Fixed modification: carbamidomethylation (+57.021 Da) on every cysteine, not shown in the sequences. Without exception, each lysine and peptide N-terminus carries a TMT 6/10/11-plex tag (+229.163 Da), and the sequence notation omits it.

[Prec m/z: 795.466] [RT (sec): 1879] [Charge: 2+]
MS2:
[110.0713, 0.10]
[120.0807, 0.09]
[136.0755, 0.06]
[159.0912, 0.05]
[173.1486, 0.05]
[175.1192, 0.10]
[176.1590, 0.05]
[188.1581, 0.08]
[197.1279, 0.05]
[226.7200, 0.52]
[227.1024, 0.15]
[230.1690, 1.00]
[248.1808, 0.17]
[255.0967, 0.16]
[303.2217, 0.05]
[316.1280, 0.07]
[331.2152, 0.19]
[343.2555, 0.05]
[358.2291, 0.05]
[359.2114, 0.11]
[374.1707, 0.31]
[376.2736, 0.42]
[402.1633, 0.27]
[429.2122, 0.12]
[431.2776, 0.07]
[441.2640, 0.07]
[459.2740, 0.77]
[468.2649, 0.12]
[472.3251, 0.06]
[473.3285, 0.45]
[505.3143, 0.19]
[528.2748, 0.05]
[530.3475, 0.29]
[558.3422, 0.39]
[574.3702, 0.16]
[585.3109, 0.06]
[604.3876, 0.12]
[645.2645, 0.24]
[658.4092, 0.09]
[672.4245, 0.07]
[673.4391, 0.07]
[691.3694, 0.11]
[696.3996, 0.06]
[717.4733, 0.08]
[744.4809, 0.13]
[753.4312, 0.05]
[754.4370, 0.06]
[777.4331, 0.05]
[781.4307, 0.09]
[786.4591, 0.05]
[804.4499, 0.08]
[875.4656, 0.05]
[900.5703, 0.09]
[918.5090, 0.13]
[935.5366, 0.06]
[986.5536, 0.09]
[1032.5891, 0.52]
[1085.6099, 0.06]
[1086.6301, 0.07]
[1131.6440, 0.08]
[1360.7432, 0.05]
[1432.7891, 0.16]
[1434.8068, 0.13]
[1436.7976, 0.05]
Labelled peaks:
  376.2736 y(1) +K
  505.3143 y(2) +E
  604.3876 y(3) +V
  717.4733 y(4) +L
  935.5366 y(5) +W(diox)
  468.2649 y(5)++
  1032.5891 y(6) +P
  1131.6440 y(7) +V
  331.2152 b(1) +T
  459.2740 b(2) +Q
  558.3422 b(3) +V
  986.5536 b(6) +PW(diox)L
  1085.6099 b(7) +V
  918.5090 y(5)-NH3
  441.2640 b(2)-H2O
  303.2217 a(1)
  431.2776 a(2)
  530.3475 a(3)
  786.4591 prec-H2O++
  429.2122 internal PW(diox)L
  528.2748 internal VPW(diox)L
  159.0912 immonium W
  230.1690 tag ion
  1086.6301 b(7) 13C
Candidates, best first:
1) TQVPW(diox)LVEK: strong
Modifications: dioxidation on W5
Monoisotopic mass: 1588.9230 Da
Matched intensity: 51%
Neutral mass: 1588.917 Da
Order not fixed by the main ion series: none

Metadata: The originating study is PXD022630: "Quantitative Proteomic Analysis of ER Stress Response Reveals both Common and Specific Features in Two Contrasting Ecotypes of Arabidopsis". The biological source of the sample is Arabidopsis thaliana. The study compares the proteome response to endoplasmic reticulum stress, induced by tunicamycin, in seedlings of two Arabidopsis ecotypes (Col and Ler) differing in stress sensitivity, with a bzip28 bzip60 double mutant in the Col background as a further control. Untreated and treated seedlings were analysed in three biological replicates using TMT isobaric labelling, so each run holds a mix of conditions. Protease for the digest: trypsin. Which instrument and fragmentation? Q Exactive and HCD.